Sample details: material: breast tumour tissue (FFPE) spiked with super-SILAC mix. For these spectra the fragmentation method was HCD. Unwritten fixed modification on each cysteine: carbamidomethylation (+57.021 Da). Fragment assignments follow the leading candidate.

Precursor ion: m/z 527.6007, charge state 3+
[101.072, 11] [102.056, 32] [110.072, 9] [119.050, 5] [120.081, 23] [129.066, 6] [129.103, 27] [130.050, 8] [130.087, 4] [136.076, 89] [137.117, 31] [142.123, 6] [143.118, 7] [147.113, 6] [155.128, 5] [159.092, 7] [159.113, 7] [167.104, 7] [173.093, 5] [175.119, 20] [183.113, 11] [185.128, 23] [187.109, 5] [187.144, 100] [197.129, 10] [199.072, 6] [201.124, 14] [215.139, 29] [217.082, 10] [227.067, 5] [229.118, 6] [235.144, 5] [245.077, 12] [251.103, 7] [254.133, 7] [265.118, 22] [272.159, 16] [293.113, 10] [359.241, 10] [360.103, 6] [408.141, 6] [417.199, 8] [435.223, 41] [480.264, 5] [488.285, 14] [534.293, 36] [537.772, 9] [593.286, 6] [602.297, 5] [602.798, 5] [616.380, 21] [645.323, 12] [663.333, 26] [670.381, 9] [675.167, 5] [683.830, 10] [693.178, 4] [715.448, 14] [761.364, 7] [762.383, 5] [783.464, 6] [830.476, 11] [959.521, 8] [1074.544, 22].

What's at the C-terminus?
Arginine, symbol R.

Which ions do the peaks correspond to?
y1 +R = 175.119, y3 +AI = 359.241, y4 +E = 488.285, y5 +K = 616.380, y6 +V = 715.448, y7 +D = 830.476, y8 +E = 959.521, y8++ = 480.264, y9 +D = 1074.544, y9++ = 537.772, y10++ +E = 602.297, y11++ +Y = 683.830, b2 +TI = 215.139, y10-H2O++ = 593.286, b2-H2O = 197.129, a2 = 187.144, AI internal = 185.128, ED-CO internal = 217.082, ED-H2O internal = 227.067, ED internal = 245.077, YE-CO internal = 265.118, YE internal = 293.113, DED internal = 360.103, YED internal = 408.141, E immonium = 102.056, Y immonium = 136.076, y10++ 13C = 602.798

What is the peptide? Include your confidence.
TIYEDEDVKEAIR (near certain, 99%)

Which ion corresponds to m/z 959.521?
At m/z 959.521: y8, corresponding to the last 8 residues (EDVKEAIR), charge 1+.

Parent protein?
Cytochrome b-c1 complex subunit 7 (UQCRB, P14927), residues 37 to 49.